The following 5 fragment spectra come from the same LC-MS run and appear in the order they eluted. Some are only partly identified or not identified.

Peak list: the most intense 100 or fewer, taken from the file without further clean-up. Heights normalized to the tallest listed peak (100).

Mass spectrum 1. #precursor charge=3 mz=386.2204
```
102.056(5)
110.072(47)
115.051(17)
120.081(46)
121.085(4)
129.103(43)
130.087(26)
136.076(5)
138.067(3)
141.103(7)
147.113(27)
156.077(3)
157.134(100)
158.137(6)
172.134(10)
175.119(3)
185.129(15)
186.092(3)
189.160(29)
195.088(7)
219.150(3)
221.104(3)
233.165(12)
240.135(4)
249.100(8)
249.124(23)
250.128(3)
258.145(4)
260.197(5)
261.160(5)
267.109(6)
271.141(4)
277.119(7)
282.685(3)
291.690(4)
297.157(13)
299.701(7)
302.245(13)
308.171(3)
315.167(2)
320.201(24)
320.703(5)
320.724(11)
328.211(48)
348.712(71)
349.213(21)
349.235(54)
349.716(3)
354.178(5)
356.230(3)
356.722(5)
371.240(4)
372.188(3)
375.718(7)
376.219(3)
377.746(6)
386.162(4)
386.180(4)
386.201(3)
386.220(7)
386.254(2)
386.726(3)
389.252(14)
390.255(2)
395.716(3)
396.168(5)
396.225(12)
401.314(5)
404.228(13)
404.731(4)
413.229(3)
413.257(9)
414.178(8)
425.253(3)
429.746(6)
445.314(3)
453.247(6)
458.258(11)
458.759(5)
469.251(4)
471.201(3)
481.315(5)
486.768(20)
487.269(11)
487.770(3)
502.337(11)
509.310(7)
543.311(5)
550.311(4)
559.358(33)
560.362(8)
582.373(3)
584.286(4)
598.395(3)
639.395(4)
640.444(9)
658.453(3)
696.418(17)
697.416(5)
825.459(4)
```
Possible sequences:
1. ALFEHGLK[GG]K	very strong
Calculated mass: 1155.6400 Da; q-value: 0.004; Protein match: Small G protein signaling modulator 3 (SGSM3, Q96HU1); Location: 570-578; Protein's organism: Homo sapiens
Fragment assignments:
- 147.113: y(1)
- 389.252: y(2)
- 502.337: y(3)
- 559.358: y(4)
- 696.418: y(5)
- 348.712: y(5)^2+
- 825.459: y(6)
- 413.229: y(6)^2+
- 486.768: y(7)^2+
- 543.311: y(8)^2+
- 185.129: b(2)
- 129.103: y(1)-18
- 130.087: y(1)-17
- 371.240: y(2)-18
- 404.228: y(6)-18^2+
- 157.134: a(2)
- 386.220: p^3+
- 195.088: internal HG
- 233.165: internal LF-28
- 249.100: internal EH-18
- 249.124: internal FE-28
- 261.160: internal LF
- 267.109: internal EH
- 277.119: internal FE
- 308.171: internal HGL
- 356.230: internal LK[GG]
- 396.168: internal FEH-18
- 414.178: internal FEH
- 471.201: internal FEHG
- 550.311: internal HGLK[GG]
- 102.056: imm. E
- 110.072: imm. H
- 120.081: imm. F
- 121.085: imm. F isotope
- 158.137: a(2) isotope
- 250.128: internal FE-28 isotope
- 349.213: y(5)^2+ isotope
- 349.716: y(5)^2+ 2nd isotope
- 390.255: y(2) isotope
- 404.731: y(6)-18^2+ isotope
- 487.269: y(7)^2+ isotope
- 487.770: y(7)^2+ 2nd isotope
- 560.362: y(4) isotope
- 697.416: y(5) isotope

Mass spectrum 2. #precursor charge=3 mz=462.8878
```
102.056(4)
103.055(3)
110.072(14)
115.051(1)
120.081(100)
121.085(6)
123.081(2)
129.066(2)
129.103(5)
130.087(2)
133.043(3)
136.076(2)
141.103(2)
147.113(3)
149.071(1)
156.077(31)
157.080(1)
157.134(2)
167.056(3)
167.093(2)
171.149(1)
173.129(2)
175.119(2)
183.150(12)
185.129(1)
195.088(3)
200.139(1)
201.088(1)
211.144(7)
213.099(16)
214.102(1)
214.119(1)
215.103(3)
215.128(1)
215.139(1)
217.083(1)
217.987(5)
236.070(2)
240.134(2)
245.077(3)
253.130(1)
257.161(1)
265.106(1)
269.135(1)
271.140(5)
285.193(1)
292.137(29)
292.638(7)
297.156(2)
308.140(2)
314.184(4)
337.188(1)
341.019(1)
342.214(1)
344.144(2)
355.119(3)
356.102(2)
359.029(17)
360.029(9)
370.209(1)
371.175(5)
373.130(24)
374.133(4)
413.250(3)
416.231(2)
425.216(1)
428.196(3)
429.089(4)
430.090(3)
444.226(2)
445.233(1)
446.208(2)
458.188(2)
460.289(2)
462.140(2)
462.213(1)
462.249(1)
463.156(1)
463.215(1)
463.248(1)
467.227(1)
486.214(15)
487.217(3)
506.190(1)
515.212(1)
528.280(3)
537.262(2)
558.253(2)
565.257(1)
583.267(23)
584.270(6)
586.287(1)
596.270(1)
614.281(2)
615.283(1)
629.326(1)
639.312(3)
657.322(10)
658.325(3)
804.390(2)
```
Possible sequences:
1. AK[GG]VDEFPLC[Carbamidomethyl]GH	very strong
Calculated mass: 1385.6398 Da; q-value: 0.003; Protein match: Large ribosomal subunit protein uL16 (RPL10, P27635); Location: 41-51; Protein's organism: Homo sapiens; Cleavage: one end was not made by the enzyme
Fragment assignments:
- 156.077: y(1)
- 213.099: y(2)
- 373.130: y(3)
- 486.214: y(4)
- 583.267: y(5)
- 292.137: y(5)^2+
- 314.184: b(2)
- 413.250: b(3)
- 528.280: b(4)
- 657.322: b(5)
- 804.390: b(6)
- 195.088: y(2)-18
- 355.119: y(3)-18
- 297.156: b(2)-17
- 639.312: b(5)-18
- 629.326: a(5)
- 183.150: internal PL-28
- 211.144: internal PL
- 215.103: internal VD
- 217.083: internal DE-28
- 245.077: internal DE
- 342.214: internal K[GG]V
- 344.144: internal VDE
- 371.175: internal PLC[Carbamidomethyl]
- 428.196: internal PLC[Carbamidomethyl]G
- 586.287: internal K[GG]VDE
- 102.056: imm. E
- 110.072: imm. H
- 120.081: imm. F
- 133.043: imm. C(cam)
- 121.085: imm. F isotope
- 157.080: y(1) isotope
- 214.102: y(2) isotope
- 292.638: y(5)^2+ isotope
- 374.133: y(3) isotope
- 487.217: y(4) isotope
- 584.270: y(5) isotope
- 658.325: b(5) isotope

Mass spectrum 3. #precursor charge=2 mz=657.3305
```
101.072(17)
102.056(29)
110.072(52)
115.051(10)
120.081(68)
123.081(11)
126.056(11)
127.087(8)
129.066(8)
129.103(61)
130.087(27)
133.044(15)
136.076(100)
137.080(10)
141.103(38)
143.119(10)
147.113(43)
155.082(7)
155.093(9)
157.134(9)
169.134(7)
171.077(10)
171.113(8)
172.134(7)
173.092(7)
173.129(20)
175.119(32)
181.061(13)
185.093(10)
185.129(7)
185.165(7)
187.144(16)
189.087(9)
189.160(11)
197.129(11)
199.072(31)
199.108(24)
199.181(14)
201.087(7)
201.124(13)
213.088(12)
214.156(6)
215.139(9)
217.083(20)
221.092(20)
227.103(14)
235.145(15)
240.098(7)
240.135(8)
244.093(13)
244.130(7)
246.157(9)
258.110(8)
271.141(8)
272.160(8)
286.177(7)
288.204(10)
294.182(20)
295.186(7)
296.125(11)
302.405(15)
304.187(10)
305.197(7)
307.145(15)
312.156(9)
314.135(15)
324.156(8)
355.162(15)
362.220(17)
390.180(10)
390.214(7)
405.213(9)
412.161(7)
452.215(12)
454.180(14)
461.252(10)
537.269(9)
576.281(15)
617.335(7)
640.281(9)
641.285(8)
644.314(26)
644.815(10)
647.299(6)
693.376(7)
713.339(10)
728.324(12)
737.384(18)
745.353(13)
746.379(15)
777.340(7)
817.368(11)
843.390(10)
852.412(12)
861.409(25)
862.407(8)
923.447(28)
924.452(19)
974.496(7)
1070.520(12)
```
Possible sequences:
1. K[GG]FADSLNEFK selected as M+1	very strong
Calculated mass: 1311.6459 Da; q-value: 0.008; Protein match: Rho GTPase-activating protein 26 (ARHGAP26, Q9UNA1); Location: 59-68; Protein's organism: Homo sapiens
Fragment assignments:
- 147.113: y(1)
- 294.182: y(2)
- 537.269: y(4)
- 737.384: y(6)
- 852.412: y(7)
- 923.447: y(8)
- 1070.520: y(9)
- 390.214: b(2)
- 461.252: b(3)
- 576.281: b(4)
- 129.103: y(1)-18
- 130.087: y(1)-17
- 405.213: y(3)-18
- 362.220: a(2)
- 102.056: imm. E
- 120.081: imm. F
- 295.186: y(2) isotope
- 924.452: y(8) isotope

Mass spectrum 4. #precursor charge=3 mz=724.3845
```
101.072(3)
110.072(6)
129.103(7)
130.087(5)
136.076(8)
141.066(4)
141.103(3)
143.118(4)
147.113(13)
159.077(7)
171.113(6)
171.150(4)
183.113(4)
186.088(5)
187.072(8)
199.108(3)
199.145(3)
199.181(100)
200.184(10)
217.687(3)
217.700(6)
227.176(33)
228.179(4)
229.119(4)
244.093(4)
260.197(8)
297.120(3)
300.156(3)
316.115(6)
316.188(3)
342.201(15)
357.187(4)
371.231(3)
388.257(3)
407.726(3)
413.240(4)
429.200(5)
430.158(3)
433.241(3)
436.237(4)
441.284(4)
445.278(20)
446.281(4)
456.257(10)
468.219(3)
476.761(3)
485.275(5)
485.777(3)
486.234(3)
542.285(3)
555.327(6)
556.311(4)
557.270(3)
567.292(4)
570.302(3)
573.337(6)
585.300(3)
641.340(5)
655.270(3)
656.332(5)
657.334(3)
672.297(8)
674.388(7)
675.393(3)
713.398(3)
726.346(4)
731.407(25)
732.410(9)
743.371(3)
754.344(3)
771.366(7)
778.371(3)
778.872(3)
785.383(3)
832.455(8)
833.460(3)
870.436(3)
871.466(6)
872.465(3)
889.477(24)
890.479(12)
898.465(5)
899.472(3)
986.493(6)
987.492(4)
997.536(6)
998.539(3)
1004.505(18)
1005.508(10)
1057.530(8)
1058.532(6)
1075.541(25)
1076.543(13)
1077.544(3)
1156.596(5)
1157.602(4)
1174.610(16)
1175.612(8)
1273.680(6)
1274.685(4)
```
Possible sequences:
1. LLDAENK[GG]VVAN[Deamidated]GTGTQGQLK	strong
Calculated mass: 2170.1230 Da; Protein match: Beta-glucuronidase (GUSB, P08236); Location: 262-281; Protein's organism: Homo sapiens
Fragment assignments:
- 147.113: y(1)
- 260.197: y(2)
- 388.257: y(3)
- 445.278: y(4)
- 573.337: y(5)
- 674.388: y(6)
- 731.407: y(7)
- 832.455: y(8)
- 889.477: y(9)
- 1004.505: y(10)
- 1075.541: y(11)
- 1174.610: y(12)
- 1273.680: y(13)
- 227.176: b(2)
- 342.201: b(3)
- 413.240: b(4)
- 542.285: b(5)
- 656.332: b(6)
- 898.465: b(7)
- 997.536: b(8)
- 129.103: y(1)-18
- 130.087: y(1)-17
- 371.231: y(3)-17
- 556.311: y(5)-17
- 713.398: y(7)-18
- 407.726: y(8)-18^2+
- 871.466: y(9)-18
- 436.237: y(9)-18^2+
- 986.493: y(10)-18
- 1057.530: y(11)-18
- 1156.596: y(12)-18
- 199.181: a(2)
- 141.066: internal GT-18
- 143.118: internal VA-28
- 159.077: internal GT
- 171.113: internal VA
- 171.150: internal VV-28
- 186.088: internal QG
- 187.072: internal DA
- 199.145: internal VV
- 229.119: internal LD
- 244.093: internal EN
- 300.156: internal LDA
- 316.115: internal DAE
- 357.187: internal NK[GG]
- 429.200: internal LDAE
- 430.158: internal DAEN
- 441.284: internal K[GG]VV
- 456.257: internal NK[GG]V
- 468.219: internal ENK[GG]-18
- 486.234: internal ENK[GG]
- 555.327: internal NK[GG]VV
- 557.270: internal AENK[GG]
- 585.300: internal ENK[GG]V
- 101.072: imm. Q
- 200.184: a(2) isotope
- 228.179: b(2) isotope
- 446.281: y(4) isotope
- 657.334: b(6) isotope
- 675.393: y(6) isotope
- 732.410: y(7) isotope
- 833.460: y(8) isotope
- 872.465: y(9)-18 isotope
- 890.479: y(9) isotope
- 899.472: b(7) isotope
- 987.492: y(10)-18 isotope
- 998.539: b(8) isotope
- 1005.508: y(10) isotope
- 1058.532: y(11)-18 isotope
- 1076.543: y(11) isotope
- 1077.544: y(11) 2nd isotope
- 1157.602: y(12)-18 isotope
- 1175.612: y(12) isotope
- 1274.685: y(13) isotope

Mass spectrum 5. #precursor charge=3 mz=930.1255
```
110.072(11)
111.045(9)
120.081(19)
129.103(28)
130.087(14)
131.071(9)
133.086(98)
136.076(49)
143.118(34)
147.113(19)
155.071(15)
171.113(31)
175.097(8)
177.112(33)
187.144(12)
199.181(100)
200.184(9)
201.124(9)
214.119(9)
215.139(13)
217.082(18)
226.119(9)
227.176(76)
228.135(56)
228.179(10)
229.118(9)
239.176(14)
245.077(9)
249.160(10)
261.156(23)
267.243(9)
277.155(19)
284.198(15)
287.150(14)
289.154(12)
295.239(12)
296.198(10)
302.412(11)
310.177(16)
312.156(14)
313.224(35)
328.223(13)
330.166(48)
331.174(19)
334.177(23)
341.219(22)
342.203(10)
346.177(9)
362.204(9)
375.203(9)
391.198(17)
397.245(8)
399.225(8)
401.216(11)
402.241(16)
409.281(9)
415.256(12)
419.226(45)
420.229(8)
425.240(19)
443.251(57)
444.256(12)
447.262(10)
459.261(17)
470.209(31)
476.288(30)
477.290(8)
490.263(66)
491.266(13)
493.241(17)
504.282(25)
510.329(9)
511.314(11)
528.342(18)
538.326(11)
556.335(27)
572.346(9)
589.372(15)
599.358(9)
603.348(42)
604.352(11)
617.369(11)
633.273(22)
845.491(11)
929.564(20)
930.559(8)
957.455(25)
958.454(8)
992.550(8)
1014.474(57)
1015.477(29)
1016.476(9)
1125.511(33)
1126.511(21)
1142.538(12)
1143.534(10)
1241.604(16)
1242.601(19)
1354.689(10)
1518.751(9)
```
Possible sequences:
1. LLTDILGIEDYNGDM[Oxidation]DFK[GG]IAGTNK selected as M+2	moderate
2. LLTDILGIEDYN[Deamidated]GDM[Oxidation]DFK[GG]IAGTNK selected as M+1	very weak
A deamidated peptide is hard to tell from a heavier isotope of the unmodified one.
Protein match: Polyribonucleotide nucleotidyltransferase 1, mitochondrial (PNPT1, Q8TCS8); Location: 529-552; Protein's organism: Homo sapiens
Fragment assignments (best match):
- 147.113: y(1)
- 261.156: y(2)
- 362.204: y(3)
- 419.226: y(4)
- 490.263: y(5)
- 603.348: y(6)
- 845.491: y(7)
- 992.550: y(8)
- 227.176: b(2)
- 328.223: b(3)
- 443.251: b(4)
- 556.335: b(5)
- 129.103: y(1)-18
- 130.087: y(1)-17
- 401.216: y(4)-18
- 425.240: b(4)-18
- 538.326: b(5)-18
- 199.181: a(2)
- 415.256: a(4)
- 528.342: a(5)
- 284.198: internal ILG
- 312.156: internal LTD-18
- 330.166: internal LTD
- 342.203: internal DIL
- 399.225: internal DILG
- 120.081: imm. F
- 136.076: imm. Y
- 200.184: a(2) isotope
- 228.179: b(2) isotope
- 420.229: y(4) isotope
- 444.256: b(4) isotope
- 491.266: y(5) isotope
- 604.352: y(6) isotope

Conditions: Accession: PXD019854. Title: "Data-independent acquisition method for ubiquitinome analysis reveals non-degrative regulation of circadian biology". Organism: Homo sapiens. Conditions of this sample: strain: U2OS; material: cells; treatment: MG132 (proteasome inhibitor); dose: 10 µM; time: 4 h; medium: DMEM with 10% fetal bovine serum; extract: diGly (K-ε-GG) antibody enrichment; fraction: pool P2. The sample was digested using trypsin. The instrument in this experiment was Q Exactive; ions were fragmented by HCD.